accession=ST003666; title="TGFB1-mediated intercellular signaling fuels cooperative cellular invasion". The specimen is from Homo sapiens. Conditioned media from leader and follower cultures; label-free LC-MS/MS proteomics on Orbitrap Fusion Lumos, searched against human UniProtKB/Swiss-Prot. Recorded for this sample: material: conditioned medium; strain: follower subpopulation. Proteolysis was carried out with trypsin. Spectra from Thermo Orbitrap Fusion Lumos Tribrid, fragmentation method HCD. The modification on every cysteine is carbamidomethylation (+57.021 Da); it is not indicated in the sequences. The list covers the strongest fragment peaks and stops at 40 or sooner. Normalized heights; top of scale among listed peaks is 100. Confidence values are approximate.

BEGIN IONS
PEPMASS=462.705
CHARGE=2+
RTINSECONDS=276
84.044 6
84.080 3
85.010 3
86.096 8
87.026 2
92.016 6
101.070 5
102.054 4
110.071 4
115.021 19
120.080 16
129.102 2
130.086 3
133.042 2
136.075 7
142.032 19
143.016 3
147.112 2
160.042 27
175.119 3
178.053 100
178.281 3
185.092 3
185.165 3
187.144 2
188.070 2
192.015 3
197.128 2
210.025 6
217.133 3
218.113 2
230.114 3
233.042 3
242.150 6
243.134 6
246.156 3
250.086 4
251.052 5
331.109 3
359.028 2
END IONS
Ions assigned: none
Possible identities: not identified